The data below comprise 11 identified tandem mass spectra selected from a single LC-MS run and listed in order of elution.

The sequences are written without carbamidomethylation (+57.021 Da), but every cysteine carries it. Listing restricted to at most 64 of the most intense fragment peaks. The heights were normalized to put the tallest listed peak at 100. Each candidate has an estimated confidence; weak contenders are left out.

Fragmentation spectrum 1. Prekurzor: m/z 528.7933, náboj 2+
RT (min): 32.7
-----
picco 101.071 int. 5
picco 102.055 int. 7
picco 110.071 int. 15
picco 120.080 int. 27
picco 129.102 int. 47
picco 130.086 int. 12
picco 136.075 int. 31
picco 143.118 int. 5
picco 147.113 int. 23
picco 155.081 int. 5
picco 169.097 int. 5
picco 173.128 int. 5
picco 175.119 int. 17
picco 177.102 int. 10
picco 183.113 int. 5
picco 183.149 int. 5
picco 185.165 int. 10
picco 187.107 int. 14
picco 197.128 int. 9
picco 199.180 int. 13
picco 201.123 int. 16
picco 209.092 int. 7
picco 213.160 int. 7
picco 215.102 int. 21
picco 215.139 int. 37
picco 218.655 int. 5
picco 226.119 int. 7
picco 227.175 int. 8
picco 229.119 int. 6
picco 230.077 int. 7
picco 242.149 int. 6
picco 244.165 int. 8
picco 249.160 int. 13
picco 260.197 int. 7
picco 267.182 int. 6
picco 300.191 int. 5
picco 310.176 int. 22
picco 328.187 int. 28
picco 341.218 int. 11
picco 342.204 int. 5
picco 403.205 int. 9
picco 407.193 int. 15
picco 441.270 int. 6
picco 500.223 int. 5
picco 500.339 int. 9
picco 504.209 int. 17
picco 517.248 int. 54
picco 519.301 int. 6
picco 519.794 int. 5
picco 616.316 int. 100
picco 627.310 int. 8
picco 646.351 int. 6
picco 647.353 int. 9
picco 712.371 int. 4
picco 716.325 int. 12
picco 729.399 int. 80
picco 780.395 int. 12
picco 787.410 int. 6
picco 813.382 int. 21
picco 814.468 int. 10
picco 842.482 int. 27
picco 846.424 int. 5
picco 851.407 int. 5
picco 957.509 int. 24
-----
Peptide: VDILVNNGGR
ID confidence: 99%
Cleavages seen: 7 of 9 | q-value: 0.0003
Fragment assignments: y1 at 175.119 | internal-LV-CO at 185.165 | a2 at 187.107 | internal-IL-CO at 199.180 | internal-DI-CO at 201.123 | internal-LV at 213.160 | b2 at 215.102 | internal-IL at 227.175 | internal-DI at 229.119 | a3 at 300.191 | b3-H2O at 310.176 | b3 at 328.187 | internal-DIL at 342.204 | y4 at 403.205 | b4 at 441.270 | y5-NH3 at 500.223 | y5 at 517.248 | y6 at 616.316 | y7-NH3 at 712.371 | y7 at 729.399 | y8 at 842.482 | y9 at 957.509

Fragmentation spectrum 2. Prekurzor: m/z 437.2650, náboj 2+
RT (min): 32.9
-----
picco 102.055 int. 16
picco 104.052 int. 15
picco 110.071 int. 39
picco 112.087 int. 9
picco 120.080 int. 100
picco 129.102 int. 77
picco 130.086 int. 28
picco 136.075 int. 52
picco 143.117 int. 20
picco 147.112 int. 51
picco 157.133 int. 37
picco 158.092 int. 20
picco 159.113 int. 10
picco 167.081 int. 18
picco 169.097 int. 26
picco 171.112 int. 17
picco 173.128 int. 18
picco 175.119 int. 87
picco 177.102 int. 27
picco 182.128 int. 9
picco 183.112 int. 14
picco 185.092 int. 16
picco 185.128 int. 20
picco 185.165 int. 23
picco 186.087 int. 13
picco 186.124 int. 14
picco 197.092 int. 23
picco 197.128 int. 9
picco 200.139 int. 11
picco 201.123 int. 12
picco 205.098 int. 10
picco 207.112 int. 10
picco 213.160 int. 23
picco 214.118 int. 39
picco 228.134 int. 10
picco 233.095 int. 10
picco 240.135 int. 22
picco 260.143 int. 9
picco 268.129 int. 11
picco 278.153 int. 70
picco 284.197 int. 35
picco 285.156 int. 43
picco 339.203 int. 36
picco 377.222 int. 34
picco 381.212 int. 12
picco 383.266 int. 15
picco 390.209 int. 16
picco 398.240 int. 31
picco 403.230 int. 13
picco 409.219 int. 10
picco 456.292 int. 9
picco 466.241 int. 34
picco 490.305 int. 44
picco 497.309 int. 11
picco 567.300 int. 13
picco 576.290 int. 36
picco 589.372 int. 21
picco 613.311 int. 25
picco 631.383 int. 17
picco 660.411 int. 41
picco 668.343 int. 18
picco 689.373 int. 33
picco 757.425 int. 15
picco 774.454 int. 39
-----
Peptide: VNAVLVMK
ID confidence: 99%
Cleavages seen: 7 of 7 | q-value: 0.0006
Fragment assignments: immonium M at 104.052 | y1-H2O at 129.102 | y1-NH3 at 130.086 | y1 at 147.112 | a2 at 186.124 | b2-NH3 at 197.092 | b2 at 214.118 | y2-H2O at 260.143 | b3-NH3 at 268.129 | y2 at 278.153 | internal-AVL at 284.197 | b3 at 285.156 | y3 at 377.222 | internal-AVLV at 383.266 | internal-NAVL at 398.240 | y4 at 490.305 | b5 at 497.309 | y5 at 589.372 | y6 at 660.411 | y7-NH3 at 757.425 | y7 at 774.454

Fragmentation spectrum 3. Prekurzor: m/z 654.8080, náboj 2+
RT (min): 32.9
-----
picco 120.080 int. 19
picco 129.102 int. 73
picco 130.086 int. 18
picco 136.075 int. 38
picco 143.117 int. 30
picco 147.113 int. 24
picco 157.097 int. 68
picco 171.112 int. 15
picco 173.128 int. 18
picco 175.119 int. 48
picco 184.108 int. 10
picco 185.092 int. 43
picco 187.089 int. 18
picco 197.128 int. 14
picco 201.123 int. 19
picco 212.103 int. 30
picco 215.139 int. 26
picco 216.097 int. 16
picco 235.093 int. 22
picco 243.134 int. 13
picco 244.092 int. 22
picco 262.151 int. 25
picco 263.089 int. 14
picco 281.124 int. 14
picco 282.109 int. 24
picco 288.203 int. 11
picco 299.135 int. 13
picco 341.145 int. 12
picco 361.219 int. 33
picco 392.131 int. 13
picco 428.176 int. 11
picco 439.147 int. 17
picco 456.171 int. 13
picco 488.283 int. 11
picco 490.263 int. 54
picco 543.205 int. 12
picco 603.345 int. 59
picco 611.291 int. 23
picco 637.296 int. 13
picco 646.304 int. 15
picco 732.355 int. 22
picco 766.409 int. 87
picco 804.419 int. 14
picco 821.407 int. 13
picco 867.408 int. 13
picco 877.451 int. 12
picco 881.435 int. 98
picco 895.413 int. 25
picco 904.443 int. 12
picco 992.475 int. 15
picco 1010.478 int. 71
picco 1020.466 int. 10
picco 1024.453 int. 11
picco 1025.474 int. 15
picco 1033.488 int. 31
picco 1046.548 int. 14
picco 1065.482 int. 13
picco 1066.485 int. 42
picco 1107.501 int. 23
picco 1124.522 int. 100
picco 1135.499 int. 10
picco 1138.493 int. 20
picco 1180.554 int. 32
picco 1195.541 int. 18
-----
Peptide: SPNEDYIEVSR
ID confidence: 99%
Cleavages seen: 10 of 10 | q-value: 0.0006
Fragment assignments: immonium Y at 136.075 | a2 at 157.097 | y1 at 175.119 | internal-PN-CO at 184.108 | b2 at 185.092 | internal-PN at 212.103 | internal-IE-CO at 215.139 | internal-NE-CO at 216.097 | internal-IE at 243.134 | internal-NE at 244.092 | y2 at 262.151 | b3-H2O at 281.124 | b3-NH3 at 282.109 | b3 at 299.135 | internal-PNE at 341.145 | y3 at 361.219 | b4 at 428.176 | internal-PNED at 456.171 | y4 at 490.263 | b5 at 543.205 | y5 at 603.345 | y10++ at 611.291 | y6 at 766.409 | y7 at 881.435 | y8-H2O at 992.475 | y8 at 1010.478 | y9-NH3 at 1107.501 | y9 at 1124.522

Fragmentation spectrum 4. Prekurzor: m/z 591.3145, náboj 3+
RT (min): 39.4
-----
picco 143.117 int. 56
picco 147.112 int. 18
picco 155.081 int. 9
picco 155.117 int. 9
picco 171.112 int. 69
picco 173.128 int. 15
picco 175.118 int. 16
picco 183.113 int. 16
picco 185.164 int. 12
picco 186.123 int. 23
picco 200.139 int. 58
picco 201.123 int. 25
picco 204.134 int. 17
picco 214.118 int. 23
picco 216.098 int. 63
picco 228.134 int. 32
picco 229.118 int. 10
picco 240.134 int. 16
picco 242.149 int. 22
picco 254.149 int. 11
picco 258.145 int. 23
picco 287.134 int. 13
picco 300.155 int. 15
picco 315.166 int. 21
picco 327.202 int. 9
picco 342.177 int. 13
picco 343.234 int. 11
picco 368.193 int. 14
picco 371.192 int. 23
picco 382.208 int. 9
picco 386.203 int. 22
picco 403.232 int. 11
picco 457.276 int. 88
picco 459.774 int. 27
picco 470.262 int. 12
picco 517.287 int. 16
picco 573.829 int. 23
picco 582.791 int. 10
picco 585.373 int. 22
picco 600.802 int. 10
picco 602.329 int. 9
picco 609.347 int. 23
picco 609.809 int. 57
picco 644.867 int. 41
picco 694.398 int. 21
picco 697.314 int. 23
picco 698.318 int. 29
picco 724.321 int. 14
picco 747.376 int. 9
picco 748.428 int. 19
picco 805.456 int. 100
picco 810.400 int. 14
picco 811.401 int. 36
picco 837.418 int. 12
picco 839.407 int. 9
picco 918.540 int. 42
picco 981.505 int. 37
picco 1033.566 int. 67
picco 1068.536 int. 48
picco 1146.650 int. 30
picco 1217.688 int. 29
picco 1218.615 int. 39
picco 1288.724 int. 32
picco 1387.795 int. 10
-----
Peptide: NLNVLPGVQIHDMGHK
ID confidence: 90%
Cleavages seen: 6 of 15 | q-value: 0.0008
Fragment assignments: y1 at 147.112 | a2 at 200.139 | b2 at 228.134 | b3 at 342.177 | y11-H2O++ at 600.802 | y11++ at 609.809 | y6 at 724.321 | y7 at 837.418 | y11 at 1218.615

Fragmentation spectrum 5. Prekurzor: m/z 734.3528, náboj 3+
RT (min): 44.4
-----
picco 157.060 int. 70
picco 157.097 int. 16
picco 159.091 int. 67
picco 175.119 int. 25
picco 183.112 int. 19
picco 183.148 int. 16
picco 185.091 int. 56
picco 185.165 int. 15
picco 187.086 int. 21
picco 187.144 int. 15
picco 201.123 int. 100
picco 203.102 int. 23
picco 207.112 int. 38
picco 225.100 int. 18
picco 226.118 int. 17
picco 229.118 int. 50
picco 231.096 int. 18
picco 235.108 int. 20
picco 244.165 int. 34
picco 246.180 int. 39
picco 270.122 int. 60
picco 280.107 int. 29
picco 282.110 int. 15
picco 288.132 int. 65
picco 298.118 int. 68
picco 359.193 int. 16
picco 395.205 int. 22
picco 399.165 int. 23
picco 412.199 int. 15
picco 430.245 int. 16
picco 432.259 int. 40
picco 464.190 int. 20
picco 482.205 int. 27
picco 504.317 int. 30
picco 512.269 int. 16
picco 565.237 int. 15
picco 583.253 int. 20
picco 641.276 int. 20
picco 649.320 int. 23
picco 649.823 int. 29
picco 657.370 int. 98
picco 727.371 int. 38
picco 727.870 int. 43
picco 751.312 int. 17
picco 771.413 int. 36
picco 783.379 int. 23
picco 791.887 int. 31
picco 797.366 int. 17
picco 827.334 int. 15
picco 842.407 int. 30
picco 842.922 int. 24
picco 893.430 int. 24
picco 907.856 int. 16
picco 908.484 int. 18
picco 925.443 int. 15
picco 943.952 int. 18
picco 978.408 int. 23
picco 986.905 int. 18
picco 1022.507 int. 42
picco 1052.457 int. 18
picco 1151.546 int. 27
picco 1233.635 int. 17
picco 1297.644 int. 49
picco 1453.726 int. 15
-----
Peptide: EWTTTEGVFQNHNPQWVK
ID confidence: 99%
Cleavages seen: 10 of 17 | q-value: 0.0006
Fragment assignments: immonium W at 159.091 | y2 at 246.180 | a2 at 288.132 | b2-H2O at 298.118 | b3-H2O at 399.165 | internal-PQW at 412.199 | y3 at 432.259 | y10++ at 649.320 | y10++ isotope at 649.823 | y5 at 657.370 | y12++ at 727.371 | y12++ isotope at 727.870 | y6 at 771.413 | y13-NH3++ at 783.379 | y13++ at 791.887 | y14++ at 842.407 | y7 at 908.484 | y8 at 1022.507 | y10 at 1297.644 | y12 at 1453.726

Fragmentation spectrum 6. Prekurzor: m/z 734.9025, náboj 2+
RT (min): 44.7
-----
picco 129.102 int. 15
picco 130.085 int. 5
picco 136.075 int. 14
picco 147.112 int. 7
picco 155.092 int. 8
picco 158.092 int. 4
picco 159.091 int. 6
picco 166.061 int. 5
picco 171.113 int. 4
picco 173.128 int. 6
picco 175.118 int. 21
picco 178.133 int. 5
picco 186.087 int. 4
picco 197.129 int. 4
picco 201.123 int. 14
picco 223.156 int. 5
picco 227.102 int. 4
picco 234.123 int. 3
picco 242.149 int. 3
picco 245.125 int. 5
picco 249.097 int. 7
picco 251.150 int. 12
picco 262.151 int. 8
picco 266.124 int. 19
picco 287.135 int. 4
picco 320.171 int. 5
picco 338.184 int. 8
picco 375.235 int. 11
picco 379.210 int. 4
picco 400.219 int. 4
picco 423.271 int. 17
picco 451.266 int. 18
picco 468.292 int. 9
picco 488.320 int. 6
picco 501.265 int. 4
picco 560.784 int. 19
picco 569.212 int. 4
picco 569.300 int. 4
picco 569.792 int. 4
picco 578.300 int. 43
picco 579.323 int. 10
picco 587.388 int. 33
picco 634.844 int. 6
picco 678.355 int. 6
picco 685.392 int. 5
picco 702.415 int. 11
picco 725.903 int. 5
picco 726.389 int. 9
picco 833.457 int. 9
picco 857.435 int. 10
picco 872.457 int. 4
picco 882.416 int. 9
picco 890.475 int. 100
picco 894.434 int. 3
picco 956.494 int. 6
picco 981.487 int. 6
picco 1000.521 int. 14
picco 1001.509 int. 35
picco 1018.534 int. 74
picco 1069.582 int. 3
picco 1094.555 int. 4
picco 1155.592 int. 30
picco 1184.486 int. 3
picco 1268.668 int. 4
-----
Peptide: LSIHQGMDVILSR
ID confidence: 99%
Cleavages seen: 12 of 12 | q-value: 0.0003
Fragment assignments: y1-NH3 at 158.092 | a2 at 173.128 | y1 at 175.118 | internal-QG at 186.087 | b2 at 201.123 | internal-IH-CO at 223.156 | y2-NH3 at 245.125 | internal-IH at 251.150 | y2 at 262.151 | internal-HQ at 266.124 | internal-SIH-H2O at 320.171 | internal-SIH at 338.184 | y3 at 375.235 | internal-IHQ at 379.210 | a4 at 423.271 | b4 at 451.266 | y4 at 488.320 | y10-H2O++ at 569.300 | y10-NH3++ at 569.792 | y10++ at 578.300 | b5 at 579.323 | y5 at 587.388 | y11++ at 634.844 | y12++ at 678.355 | y6-NH3 at 685.392 | y6 at 702.415 | precursor-H2O++ at 725.903 | precursor-NH3++ at 726.389 | y7 at 833.457 | y8-H2O at 872.457 | b8 at 882.416 | y8 at 890.475 | b9 at 981.487 | y9-H2O at 1000.521 | y9-NH3 at 1001.509 | y9 at 1018.534 | b10 at 1094.555 | y10 at 1155.592 | y11 at 1268.668

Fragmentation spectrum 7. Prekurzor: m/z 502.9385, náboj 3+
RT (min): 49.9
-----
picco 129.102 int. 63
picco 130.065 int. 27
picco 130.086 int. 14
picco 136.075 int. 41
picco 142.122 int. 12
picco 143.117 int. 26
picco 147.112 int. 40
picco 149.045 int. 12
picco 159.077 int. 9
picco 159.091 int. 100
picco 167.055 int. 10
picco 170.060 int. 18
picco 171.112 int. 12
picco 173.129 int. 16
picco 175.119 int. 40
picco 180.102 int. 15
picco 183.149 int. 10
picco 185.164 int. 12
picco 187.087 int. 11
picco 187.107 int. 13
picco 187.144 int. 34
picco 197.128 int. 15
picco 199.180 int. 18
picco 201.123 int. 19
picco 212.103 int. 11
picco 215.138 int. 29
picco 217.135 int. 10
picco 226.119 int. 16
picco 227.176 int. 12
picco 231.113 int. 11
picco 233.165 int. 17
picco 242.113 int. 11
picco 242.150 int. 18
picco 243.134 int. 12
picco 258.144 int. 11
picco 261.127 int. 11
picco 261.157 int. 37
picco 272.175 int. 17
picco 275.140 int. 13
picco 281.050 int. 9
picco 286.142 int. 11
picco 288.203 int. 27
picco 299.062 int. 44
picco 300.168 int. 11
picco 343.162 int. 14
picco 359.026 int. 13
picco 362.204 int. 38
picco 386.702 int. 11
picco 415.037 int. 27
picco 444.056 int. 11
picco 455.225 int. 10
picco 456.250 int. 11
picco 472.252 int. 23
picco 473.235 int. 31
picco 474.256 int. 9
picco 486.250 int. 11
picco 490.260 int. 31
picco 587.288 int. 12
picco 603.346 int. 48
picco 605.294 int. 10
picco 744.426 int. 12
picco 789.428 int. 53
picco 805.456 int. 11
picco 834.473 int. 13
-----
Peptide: LTSTAMLWLQTNK
ID confidence: 99%
Cleavages seen: 9 of 12 | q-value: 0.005
Fragment assignments: y1-H2O at 129.102 | y1-NH3 at 130.086 | y1 at 147.112 | immonium W at 159.091 | a2 at 187.144 | b2-H2O at 197.128 | b2 at 215.138 | internal-LQ at 242.150 | y2 at 261.157 | internal-LW-CO at 272.175 | internal-LW at 300.168 | y3 at 362.204 | y6-NH3++ at 386.702 | b5-H2O at 456.250 | y4-H2O at 472.252 | y4-NH3 at 473.235 | b5 at 474.256 | y4 at 490.260 | b6-H2O at 587.288 | y5 at 603.346 | b6 at 605.294 | y6 at 789.428

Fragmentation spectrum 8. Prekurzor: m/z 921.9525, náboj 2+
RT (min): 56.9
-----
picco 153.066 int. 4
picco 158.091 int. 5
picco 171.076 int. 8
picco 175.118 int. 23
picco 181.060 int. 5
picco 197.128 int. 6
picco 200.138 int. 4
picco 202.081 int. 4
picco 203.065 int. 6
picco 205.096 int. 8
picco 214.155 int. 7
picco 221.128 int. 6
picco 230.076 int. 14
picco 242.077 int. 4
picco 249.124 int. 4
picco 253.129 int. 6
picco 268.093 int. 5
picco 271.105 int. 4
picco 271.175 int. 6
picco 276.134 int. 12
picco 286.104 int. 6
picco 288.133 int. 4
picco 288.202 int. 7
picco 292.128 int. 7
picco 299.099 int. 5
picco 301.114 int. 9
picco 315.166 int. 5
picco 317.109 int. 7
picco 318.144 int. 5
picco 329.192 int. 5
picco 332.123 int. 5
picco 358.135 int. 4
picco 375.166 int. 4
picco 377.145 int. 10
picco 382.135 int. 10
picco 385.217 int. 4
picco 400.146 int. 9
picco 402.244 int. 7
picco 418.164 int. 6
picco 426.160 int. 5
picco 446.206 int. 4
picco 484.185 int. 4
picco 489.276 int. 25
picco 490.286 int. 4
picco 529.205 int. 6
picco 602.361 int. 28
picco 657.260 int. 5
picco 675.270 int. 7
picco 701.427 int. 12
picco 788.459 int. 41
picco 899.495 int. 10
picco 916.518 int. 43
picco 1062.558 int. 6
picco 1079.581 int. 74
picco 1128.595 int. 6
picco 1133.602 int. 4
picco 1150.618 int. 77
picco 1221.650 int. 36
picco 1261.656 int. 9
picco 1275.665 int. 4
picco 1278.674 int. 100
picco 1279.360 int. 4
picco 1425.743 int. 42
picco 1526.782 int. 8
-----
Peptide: GGDSTFGAAYQSVLSNIR
ID confidence: 99%
Cleavages seen: 15 of 17 | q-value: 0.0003
Fragment assignments: y1-NH3 at 158.091 | y1 at 175.118 | a3 at 202.081 | internal-DS at 203.065 | internal-FG at 205.096 | internal-TF-CO at 221.128 | b3 at 230.076 | internal-TF at 249.124 | y2-NH3 at 271.175 | internal-FGA at 276.134 | y2 at 288.202 | internal-YQ at 292.128 | b4-H2O at 299.099 | internal-QSV at 315.166 | b4 at 317.109 | y3-NH3 at 385.217 | b5-H2O at 400.146 | y3 at 402.244 | y4 at 489.276 | y5 at 602.361 | b8-H2O at 675.270 | y6 at 701.427 | y7 at 788.459 | y8-NH3 at 899.495 | y8 at 916.518 | y9-NH3 at 1062.558 | y9 at 1079.581 | y10 at 1150.618 | y11 at 1221.650 | y12-NH3 at 1261.656 | y12 at 1278.674 | y13 at 1425.743 | y14 at 1526.782

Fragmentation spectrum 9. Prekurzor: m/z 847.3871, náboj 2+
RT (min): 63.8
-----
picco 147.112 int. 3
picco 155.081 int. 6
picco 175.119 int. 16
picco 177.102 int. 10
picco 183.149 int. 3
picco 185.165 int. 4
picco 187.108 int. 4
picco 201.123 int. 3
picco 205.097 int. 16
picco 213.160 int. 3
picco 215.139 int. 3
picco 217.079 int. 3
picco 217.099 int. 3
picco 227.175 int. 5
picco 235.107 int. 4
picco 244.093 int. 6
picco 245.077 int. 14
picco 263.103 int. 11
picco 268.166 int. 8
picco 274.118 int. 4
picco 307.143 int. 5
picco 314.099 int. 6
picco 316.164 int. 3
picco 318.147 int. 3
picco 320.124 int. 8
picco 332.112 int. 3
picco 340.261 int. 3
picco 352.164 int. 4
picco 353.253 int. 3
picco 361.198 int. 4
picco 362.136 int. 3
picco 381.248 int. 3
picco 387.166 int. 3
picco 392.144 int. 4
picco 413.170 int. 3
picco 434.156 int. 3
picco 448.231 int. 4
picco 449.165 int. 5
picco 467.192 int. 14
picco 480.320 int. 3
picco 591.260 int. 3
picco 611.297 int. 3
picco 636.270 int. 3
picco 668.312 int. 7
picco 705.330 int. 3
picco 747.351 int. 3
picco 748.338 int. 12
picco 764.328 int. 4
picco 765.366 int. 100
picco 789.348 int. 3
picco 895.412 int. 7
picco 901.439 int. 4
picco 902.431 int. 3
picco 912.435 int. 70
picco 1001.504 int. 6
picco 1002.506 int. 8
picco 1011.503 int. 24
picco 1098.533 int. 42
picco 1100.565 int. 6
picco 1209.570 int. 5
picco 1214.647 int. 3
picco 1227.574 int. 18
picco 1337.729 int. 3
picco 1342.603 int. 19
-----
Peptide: FGFDESVFPGYSWR
ID confidence: 99%
Cleavages seen: 12 of 13 | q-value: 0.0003
Fragment assignments: internal-PG at 155.081 | y1 at 175.119 | a2 at 177.102 | internal-SV at 187.108 | b2 at 205.097 | internal-FD-CO at 235.107 | internal-DE at 245.077 | internal-FD at 263.103 | internal-SW at 274.118 | internal-PGY at 318.147 | internal-GFD at 320.124 | b3 at 352.164 | y2 at 361.198 | internal-FDE at 392.144 | y3 at 448.231 | internal-GFDE at 449.165 | b4 at 467.192 | internal-PGYSW at 591.260 | y4 at 611.297 | y5 at 668.312 | y6-H2O at 747.351 | y6-NH3 at 748.338 | b7-H2O at 764.328 | y6 at 765.366 | y7-NH3 at 895.412 | y7 at 912.435 | y8 at 1011.503 | y9 at 1098.533 | y10-H2O at 1209.570 | y10 at 1227.574 | y11 at 1342.603

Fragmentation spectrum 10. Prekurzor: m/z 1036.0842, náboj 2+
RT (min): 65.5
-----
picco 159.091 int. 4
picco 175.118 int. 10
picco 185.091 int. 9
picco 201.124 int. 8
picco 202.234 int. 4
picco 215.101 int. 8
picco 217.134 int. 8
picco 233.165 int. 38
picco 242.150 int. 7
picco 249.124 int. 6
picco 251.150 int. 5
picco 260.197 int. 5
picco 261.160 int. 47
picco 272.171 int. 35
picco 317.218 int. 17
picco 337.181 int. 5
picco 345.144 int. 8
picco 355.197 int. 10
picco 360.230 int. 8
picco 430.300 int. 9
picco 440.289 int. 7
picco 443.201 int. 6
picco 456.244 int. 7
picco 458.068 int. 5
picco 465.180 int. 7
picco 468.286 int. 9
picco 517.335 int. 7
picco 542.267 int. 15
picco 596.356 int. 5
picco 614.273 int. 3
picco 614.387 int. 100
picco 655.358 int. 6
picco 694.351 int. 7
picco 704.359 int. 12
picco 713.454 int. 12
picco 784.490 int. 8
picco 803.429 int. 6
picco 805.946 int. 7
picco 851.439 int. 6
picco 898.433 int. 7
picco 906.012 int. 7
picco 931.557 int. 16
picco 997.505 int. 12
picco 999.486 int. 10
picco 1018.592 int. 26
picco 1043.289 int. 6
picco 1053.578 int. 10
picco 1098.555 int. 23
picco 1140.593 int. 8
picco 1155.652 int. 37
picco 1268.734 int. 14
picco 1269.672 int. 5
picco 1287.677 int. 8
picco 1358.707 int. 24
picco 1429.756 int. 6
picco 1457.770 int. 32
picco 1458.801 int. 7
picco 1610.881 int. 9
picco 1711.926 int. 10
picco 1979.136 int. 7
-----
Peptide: FLVTGADVLHSFAVPSLGLK
ID confidence: 99%
Cleavages seen: 15 of 19 | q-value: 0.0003
Fragment assignments: internal-PS at 185.091 | internal-VT at 201.124 | internal-DV at 215.101 | a2 at 233.165 | internal-LH at 251.150 | y2 at 260.197 | b2 at 261.160 | y3 at 317.218 | internal-AVPS at 355.197 | b3 at 360.230 | y4 at 430.300 | internal-HSFA at 443.201 | y5 at 517.335 | y6 at 614.387 | b7 at 704.359 | y7 at 713.454 | y8 at 784.490 | b8 at 803.429 | y16++ at 805.946 | y18++ at 906.012 | y9 at 931.557 | y10 at 1018.592 | b10 at 1053.578 | b11 at 1140.593 | y11 at 1155.652 | y12 at 1268.734 | b12-H2O at 1269.672 | b12 at 1287.677 | b13 at 1358.707 | b14 at 1457.770 | y16 at 1610.881 | y17 at 1711.926

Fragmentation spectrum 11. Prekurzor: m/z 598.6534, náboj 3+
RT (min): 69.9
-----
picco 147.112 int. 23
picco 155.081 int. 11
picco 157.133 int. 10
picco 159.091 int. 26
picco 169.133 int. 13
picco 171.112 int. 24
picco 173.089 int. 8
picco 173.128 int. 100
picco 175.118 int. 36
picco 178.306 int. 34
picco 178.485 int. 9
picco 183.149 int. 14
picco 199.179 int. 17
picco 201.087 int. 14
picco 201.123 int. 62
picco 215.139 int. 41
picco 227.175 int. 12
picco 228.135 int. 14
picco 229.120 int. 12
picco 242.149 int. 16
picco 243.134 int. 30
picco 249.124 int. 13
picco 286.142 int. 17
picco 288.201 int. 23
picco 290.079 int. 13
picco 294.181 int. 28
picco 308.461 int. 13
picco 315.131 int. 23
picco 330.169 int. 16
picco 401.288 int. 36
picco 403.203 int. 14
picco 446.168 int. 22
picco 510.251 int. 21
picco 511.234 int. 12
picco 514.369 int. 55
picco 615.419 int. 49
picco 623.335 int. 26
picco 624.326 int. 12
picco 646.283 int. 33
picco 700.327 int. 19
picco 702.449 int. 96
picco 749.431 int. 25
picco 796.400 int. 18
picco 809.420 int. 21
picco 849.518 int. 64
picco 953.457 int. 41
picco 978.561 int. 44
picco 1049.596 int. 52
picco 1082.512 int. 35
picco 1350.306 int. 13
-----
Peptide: SLMAQDVAEFSTLLLR
ID confidence: 99%
Cleavages seen: 12 of 15 | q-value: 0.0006
Fragment assignments: internal-VA at 171.112 | a2 at 173.128 | y1 at 175.118 | internal-LL-CO at 199.179 | internal-AE at 201.087 | b2 at 201.123 | internal-TL at 215.139 | internal-LL at 227.175 | y2 at 288.201 | internal-AQD at 315.131 | y3 at 401.288 | b4 at 403.203 | internal-MAQD at 446.168 | y4 at 514.369 | y5 at 615.419 | b6 at 646.283 | y6 at 702.449 | y7 at 849.518 | y8 at 978.561 | y9 at 1049.596

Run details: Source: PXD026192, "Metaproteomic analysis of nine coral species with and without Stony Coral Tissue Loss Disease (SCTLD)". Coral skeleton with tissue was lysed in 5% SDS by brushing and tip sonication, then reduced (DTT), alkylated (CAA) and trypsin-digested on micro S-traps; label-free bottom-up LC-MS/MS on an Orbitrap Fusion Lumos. Sample details: organism: Dichocoenia stokesii; material: coral nubbin (tissue with skeleton). Enzymatic digestion was performed using trypsin. These spectra were measured on Orbitrap Fusion Lumos.